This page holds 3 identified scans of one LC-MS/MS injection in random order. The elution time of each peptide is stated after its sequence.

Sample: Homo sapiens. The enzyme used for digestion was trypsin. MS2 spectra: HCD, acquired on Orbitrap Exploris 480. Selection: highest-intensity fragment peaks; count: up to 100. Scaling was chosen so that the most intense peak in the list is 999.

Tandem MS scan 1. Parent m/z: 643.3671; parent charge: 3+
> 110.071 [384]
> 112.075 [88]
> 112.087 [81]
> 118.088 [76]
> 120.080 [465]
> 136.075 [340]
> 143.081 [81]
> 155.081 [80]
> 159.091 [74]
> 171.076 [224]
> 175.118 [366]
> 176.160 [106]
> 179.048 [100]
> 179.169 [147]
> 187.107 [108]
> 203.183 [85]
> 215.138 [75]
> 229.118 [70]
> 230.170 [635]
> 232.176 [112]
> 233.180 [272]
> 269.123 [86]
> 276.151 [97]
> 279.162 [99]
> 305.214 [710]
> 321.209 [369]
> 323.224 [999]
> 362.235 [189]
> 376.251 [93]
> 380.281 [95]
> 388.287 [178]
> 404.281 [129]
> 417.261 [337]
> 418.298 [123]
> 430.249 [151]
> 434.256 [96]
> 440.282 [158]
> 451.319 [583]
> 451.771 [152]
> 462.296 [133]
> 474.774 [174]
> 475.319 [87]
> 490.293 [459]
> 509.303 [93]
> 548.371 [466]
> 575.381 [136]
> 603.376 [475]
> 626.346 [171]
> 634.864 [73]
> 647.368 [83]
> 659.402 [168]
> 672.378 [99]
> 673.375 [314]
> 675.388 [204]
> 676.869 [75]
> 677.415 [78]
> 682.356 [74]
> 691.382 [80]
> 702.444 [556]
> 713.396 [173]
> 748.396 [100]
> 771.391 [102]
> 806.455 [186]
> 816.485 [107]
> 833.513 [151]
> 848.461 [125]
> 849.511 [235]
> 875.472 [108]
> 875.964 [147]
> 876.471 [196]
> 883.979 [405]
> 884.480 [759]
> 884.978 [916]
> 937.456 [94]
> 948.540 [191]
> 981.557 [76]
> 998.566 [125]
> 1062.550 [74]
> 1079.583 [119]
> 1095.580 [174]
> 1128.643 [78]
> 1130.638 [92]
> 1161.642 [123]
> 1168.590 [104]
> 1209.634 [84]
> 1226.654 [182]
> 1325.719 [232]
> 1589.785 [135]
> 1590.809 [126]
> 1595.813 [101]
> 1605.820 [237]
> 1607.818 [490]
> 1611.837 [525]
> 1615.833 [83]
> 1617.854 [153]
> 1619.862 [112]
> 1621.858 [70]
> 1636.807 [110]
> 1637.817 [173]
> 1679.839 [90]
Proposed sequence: [TMTpro]-GQIVFMN[Deamidated]REPK[TMTpro] (secure, 99%)
Ions assigned: y1 (451.319), y2 (548.371), y3 (677.415), y4 (833.513), y4²⁺ (417.261), y5 (948.540), y5²⁺ (474.774), y6 (1079.583), y7 (1226.654), y8 (1325.719), b1 (362.235), b2 (490.293), b3 (603.376), b4 (702.444), b5 (849.511), b7 (1095.580), b8²⁺ (626.346), y3-H2O (659.402), y4-NH3 (816.485), y6-NH3 (1062.550), y7-NH3 (1209.634), b9-NH3²⁺ (682.356), a2 (462.296), a3 (575.381), immonium R-NH3 (112.087), immonium F (120.080), whole tag (305.214)
Recorded at 65.8 min

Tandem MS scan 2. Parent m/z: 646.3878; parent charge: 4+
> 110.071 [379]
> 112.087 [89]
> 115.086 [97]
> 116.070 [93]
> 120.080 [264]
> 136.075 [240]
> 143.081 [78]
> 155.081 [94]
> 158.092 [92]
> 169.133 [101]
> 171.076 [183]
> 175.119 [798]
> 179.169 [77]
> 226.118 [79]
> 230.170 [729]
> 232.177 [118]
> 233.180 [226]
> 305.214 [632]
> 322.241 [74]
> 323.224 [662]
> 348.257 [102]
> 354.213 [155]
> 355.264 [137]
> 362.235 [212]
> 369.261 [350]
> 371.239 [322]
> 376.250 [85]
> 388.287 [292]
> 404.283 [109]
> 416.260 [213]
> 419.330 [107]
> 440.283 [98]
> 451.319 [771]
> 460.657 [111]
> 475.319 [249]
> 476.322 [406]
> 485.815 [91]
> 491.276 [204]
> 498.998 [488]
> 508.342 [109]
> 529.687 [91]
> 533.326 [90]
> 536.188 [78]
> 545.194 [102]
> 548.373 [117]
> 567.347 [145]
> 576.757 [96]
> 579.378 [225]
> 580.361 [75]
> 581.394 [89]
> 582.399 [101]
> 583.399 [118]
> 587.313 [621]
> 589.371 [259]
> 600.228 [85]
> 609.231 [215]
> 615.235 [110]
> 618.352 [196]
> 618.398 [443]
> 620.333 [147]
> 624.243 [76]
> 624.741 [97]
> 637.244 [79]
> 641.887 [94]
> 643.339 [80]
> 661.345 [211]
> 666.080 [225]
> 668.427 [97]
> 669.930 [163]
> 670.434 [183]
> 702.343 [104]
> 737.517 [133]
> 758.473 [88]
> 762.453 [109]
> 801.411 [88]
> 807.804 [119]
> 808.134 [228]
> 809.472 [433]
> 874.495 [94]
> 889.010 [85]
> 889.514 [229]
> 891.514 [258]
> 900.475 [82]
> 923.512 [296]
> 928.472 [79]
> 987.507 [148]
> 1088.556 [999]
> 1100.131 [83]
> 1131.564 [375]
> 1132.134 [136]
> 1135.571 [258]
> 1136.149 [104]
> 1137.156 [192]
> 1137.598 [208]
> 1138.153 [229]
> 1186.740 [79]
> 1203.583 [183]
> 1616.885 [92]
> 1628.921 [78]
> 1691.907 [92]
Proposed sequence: [TMTpro]-K[TMTpro]PLK[TMTpro]N[Deamidated]TSVVDSEPVR (secure, 99%)
Ions assigned: y1 (175.119), y3 (371.239), y5 (587.313), y6 (702.343), y7 (801.411), y8 (900.475), y9 (987.507), y10 (1088.556), y11 (1203.583), y14²⁺ (923.512), b1 (737.517), b1²⁺ (369.261), b4³⁺ (460.657), b5³⁺ (498.998), b10³⁺ (666.080), y1-NH3 (158.092), y3-NH3 (354.213), p-H2O⁴⁺ (641.887), PLK[TMTpro]N[Deamidated] internal (758.473), immonium R-NH3 (112.087), whole tag (305.214)
Recorded at 58.8 min

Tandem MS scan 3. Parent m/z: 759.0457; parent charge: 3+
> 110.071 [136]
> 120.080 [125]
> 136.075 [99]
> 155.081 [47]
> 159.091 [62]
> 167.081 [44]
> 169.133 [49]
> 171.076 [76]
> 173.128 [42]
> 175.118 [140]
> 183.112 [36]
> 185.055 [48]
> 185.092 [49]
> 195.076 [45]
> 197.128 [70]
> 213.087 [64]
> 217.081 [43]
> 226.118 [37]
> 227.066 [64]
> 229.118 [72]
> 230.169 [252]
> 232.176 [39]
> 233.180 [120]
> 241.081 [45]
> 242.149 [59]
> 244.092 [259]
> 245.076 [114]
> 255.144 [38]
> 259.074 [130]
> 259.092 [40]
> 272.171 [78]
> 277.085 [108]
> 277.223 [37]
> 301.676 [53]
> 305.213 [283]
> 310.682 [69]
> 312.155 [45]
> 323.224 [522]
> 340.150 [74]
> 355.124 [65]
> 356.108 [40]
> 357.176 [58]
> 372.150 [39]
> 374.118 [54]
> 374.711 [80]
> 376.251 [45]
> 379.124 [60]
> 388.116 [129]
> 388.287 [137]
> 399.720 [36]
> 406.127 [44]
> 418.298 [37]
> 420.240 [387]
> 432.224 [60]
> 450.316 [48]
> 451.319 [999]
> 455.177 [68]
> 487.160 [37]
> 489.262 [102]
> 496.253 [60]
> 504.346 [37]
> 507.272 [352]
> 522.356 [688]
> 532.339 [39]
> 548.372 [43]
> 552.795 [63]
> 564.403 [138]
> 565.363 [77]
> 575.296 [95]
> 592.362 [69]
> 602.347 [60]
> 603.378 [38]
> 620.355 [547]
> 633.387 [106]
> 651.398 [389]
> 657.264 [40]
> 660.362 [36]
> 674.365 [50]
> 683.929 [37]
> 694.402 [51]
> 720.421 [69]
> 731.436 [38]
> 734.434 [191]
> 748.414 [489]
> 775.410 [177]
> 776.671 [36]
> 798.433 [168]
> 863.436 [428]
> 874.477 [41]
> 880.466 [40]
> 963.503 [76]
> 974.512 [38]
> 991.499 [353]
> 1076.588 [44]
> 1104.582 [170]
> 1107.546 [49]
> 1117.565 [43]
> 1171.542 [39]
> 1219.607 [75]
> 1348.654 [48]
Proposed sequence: [TMTpro]-N[Deamidated]SLQDQLDEEM[Oxidation]EAK[TMTpro] (secure, 99%)
Ions assigned: y1 (451.319), y2 (522.356), y3 (651.398), y4 (798.433), y4²⁺ (399.720), y7 (1171.542), b1 (420.240), b2 (507.272), b3 (620.355), b4 (748.414), b5 (863.436), b6 (991.499), b7 (1104.582), b8 (1219.607), b9 (1348.654), y2-H2O (504.346), y3-H2O (633.387), y4-CH4SO (734.434), y7-CH4SO (1107.546), b2-H2O (489.262), b3-H2O (602.347), a3 (592.362), a4 (720.421), a6 (963.503), a7 (1076.588), DE-CO internal (217.081), DE-H2O internal (227.066), LD internal (229.118), EE-H2O internal (241.081), LQ internal (242.149), QD internal (244.092), DE internal (245.076), EM[Oxidation]-H2O internal (259.074), EE internal (259.092), EM[Oxidation] internal (277.085), DEE-H2O internal (356.108), LQD internal (357.176), QDQ internal (372.150), DEE internal (374.118), EEM[Oxidation]-H2O internal (388.116), EEM[Oxidation] internal (406.127), whole tag (305.213)
Recorded at 69.6 min